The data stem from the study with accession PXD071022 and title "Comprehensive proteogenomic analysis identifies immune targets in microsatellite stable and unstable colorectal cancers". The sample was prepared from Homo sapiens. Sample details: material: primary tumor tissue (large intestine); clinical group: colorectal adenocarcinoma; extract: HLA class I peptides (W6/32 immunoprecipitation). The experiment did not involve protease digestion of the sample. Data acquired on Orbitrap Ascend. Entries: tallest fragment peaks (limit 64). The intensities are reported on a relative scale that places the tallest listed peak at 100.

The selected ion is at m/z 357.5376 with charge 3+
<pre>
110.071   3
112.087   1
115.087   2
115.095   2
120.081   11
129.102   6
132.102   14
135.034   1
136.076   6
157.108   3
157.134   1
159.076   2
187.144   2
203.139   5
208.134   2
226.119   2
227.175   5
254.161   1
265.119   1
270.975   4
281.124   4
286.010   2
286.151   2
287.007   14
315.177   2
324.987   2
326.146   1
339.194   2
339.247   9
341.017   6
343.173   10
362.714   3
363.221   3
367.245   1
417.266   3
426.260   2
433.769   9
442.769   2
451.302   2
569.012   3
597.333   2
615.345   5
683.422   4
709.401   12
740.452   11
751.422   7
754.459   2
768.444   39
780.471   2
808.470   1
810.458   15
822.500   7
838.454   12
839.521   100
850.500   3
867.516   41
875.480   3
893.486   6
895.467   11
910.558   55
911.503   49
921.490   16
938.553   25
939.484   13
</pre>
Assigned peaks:
132.102 → y1 +L
615.345 → y5
442.769 → y7++ +RL
343.173 → b3 +GER
709.401 → b6 +LPR
838.454 → b7 +E
939.484 → b8 +T
597.333 → y5-H2O
867.516 → y7-NH3
433.769 → y7-H2O++
326.146 → b3-NH3
921.490 → b8-H2O
159.076 → a2
315.177 → a3
810.458 → a7
911.503 → a8
367.245 → internal-RLP
112.087 → R-NH3 immonium
Best candidate: GERLPRETL
ID confidence: 0.99
Matched intensity: 35% | Backbone bonds with an ion: 6 of 8 | Source protein: Trafficking protein particle complex subunit 6A (TRAPPC6A, O75865) | Location: 49-57 | Precursor neutral mass: 1069.591 Da